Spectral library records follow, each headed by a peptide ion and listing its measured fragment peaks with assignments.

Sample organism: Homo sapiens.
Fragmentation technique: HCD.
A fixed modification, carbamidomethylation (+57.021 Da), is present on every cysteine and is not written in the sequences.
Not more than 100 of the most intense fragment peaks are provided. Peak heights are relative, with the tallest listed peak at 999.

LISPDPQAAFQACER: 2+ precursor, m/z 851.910
110.07 29
115.09 86
120.08 86 imm. F
126.05 72
129.10 65
130.07 20
130.09 25
133.04 238 imm. C(cam)
136.08 102
138.05 29
141.10 19
157.10 108 internal-SP-CO
159.09 51
169.10 25
171.11 31
173.13 100 internal-IS-CO
175.11 20
175.12 169 y1
185.09 170 internal-SP
198.12 44 internal-PQ-CO
199.11 25
199.18 456 a2
201.12 109 internal-IS
203.10 25
204.09 55
213.09 251 internal-PD
214.09 149
215.14 23
226.12 280 internal-PQ
227.10 19
227.17 344 b2
229.12 25
232.07 25 internal-AC
232.11 30
233.06 24
250.09 145
260.11 27
262.08 19
276.14 20
282.11 46 internal-SPD-H2O
295.11 88
297.15 155 internal-PQA
300.12 313 internal-SPD
314.21 156 b3
319.12 23
327.17 20
351.13 24
352.13 59
368.19 94 internal-PQAA
412.18 21 internal-DPQA
423.20 53
438.20 24 internal-PDPQ
448.19 150
451.20 66
464.19 109 y3
509.24 30 internal-PDPQA
525.23 56
532.24 27
535.23 167 y4
536.24 27
536.32 108
540.75 20 y9(2+)
571.75 27
580.27 50 y10-H2O(2+)
580.76 125 y10-NH3(2+)
589.27 999 y10(2+)
596.26 24
610.33 18
643.32 23 internal-PQAAFQ
646.26 19 y5-NH3
663.29 186 y5
667.31 21
695.31 191 y12(2+)
724.42 24
738.83 198 y13(2+)
809.38 53
810.36 319 y6
814.38 19
881.39 436 y7
896.41 26
952.43 500 y8
1051.48 27
1052.46 20
1063.47 25
1066.54 25
1080.49 130 y9
1082.51 52
1091.51 47
1101.51 23
1102.52 26
1153.54 85
1177.54 821 y10
1177.82 26
1252.61 47
1254.53 20
1255.55 20
1292.55 90
1293.58 64
1389.62 171 y12
1476.66 117 y13
Conf.: 90%

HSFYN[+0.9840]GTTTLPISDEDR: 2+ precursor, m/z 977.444
136.08 116 imm. Y
147.11 33
173.13 19
175.12 158 y1
185.16 31
201.12 21
215.14 27
225.10 215 b2
227.10 27
232.14 145
235.11 159
243.13 30
244.16 130
245.08 20
247.10 20
258.11 20
259.09 29
262.15 132
263.10 256
283.14 119
288.20 31
290.15 26 y2
310.15 110
311.14 39
324.14 40
336.15 27
349.12 39
365.18 21
372.17 45 b3
394.14 184
404.19 27
419.19 45 y3
424.19 86
440.18 30
463.18 31
490.26 29
493.21 82
497.42 21
507.23 25
511.23 32
545.31 70
585.23 19
595.25 100
605.29 24
612.26 32
620.25 23
632.26 27
640.27 38
650.26 140 b5
660.33 27
678.28 22
707.28 42 b6
715.37 87
734.33 31 y6
767.34 93
797.38 38
810.39 46
817.86 30
831.38 247 y7
846.36 30
846.69 33
848.38 33
857.38 29
859.37 85
887.03 93
898.41 28
906.39 35
939.38 83
944.42 33
945.41 28
967.90 43
968.43 137 p-H2O(2+)
975.48 44
990.97 36
995.40 31
996.40 302
1005.48 43
1005.98 93
1045.51 89 y9
1105.51 61
1106.48 44 b10-NH3
1107.42 138
1108.44 97
1118.47 29
1123.50 78 b10
1124.47 197
1146.54 76
1149.98 40
1204.53 38
1214.59 127
1223.53 72
1304.64 129 y12
1316.67 999
1374.62 44
1419.66 88 y13
1582.72 43 y14
1729.77 99
1730.81 41
1738.80 29
1816.83 46 y16
Conf.: 99%